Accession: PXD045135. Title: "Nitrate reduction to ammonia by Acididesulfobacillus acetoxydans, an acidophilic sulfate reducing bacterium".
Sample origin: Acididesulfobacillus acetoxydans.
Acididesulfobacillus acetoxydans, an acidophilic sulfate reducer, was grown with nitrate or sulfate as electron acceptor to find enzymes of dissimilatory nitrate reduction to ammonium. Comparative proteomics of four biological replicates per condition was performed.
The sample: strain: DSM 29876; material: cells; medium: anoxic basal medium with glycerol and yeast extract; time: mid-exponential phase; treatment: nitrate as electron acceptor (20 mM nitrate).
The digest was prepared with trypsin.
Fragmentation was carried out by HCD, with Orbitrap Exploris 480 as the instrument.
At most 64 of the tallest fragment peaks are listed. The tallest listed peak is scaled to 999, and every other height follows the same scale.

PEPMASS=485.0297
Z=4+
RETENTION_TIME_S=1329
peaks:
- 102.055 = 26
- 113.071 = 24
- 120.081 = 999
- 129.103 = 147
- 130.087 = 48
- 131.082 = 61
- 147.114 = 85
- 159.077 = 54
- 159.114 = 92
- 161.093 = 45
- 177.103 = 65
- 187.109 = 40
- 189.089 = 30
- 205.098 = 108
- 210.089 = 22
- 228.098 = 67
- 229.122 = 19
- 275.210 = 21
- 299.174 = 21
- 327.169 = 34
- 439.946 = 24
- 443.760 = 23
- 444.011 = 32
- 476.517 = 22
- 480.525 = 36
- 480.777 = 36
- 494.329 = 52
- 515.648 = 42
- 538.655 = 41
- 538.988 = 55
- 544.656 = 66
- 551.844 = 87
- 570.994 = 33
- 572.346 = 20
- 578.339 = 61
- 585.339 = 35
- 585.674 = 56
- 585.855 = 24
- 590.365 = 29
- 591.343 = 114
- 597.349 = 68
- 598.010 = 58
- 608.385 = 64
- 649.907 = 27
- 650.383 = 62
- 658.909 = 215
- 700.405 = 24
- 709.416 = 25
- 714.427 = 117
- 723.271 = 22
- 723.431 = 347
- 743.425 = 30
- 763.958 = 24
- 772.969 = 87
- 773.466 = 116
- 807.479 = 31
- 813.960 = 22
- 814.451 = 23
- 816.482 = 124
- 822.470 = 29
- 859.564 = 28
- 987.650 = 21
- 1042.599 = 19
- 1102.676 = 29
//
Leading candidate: FGTSVETLDKLRPAFKK
Assignment confidence: 99%
Modifications: none
Elemental formula: C89H145N23O25
Calculated monoisotopic mass: 1936.0782 Da
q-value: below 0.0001
Measured neutral mass: 1936.090 Da
Order not shown by the fragments: L11-R12, P13-F15
Fragment annotation: 102.06 is imm(E), 120.08 is imm(F), 129.10 is y1-H2O, 130.09 is y1-NH3, 131.08 is internal GT-CO, 147.11 is y1, 159.08 is internal GT, 159.11 is internal SV-CO, 161.09 is internal TS-CO, 177.10 is a2, 187.11 is internal SV, 189.09 is internal TS, 205.10 is b2, 275.21 is y2, 480.53 is precursor-H2O(4+), 480.78 is precursor-NH3(4+), 494.33 is y8(2+), 515.65 is y13(3+), 544.66 is y14(3+), 551.84 is y9(2+), 578.34 is y15(3+), 590.37 is y5, 597.35 is y16(3+), 608.39 is y10(2+), 649.91 is y11-H2O(2+), 658.91 is y11(2+), 714.43 is y12-H2O(2+), 723.43 is y12(2+), 763.96 is y13-H2O(2+), 772.97 is y13(2+), 773.47 is y13(2+)+i, 807.48 is y14-H2O(2+), 816.48 is y14(2+), 859.56 is y7, 987.65 is y8, 1102.68 is y9